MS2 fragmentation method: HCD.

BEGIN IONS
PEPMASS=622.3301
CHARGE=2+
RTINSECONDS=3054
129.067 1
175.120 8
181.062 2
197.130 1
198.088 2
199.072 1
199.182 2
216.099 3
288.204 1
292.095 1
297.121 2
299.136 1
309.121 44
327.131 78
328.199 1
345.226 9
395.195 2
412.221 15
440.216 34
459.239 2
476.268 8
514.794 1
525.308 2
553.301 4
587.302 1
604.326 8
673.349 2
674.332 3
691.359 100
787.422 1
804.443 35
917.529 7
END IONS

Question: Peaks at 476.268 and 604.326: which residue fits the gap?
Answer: The gap is 128.058, which matches glutamine (Q), residue mass 128.059.

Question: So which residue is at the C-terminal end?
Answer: Residue: arginine (R).

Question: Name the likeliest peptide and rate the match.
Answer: {"[Gln->pyro-Glu]-QSQLISQMGIR": 0.99}

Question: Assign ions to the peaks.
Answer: 691.359 y6, 327.131 b3, 309.121 b3-H2O, 804.443 y7, 440.216 b4, 412.221 a4, 345.226 y3, 476.268 y4, 604.326 y5, 175.120 y1, 917.529 y8, 553.301 b5, 674.332 y6-NH3, 216.099 internal-SQ, 459.239 y4-NH3, 198.088 internal-SQ-H2O, 525.308 a5, 673.349 y6-H2O, 181.062 b2-H2O, 328.199 y3-NH3, 587.302 y5-NH3, 787.422 y7-NH3, 288.204 y2, 199.072 b2, 299.136 a3

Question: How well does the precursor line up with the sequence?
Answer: A theoretical m/z of 622.3268 puts the error at +5.3 ppm.

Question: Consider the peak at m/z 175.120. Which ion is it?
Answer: Ion: y1. m/z: 175.120. Corresponds to the last residue (R), charge 1+.

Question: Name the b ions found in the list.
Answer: b2, b3, b4 and b5.

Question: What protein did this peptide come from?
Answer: TOX high mobility group box family member 2 (TOX2, Q96NM4), residues 182 to 192.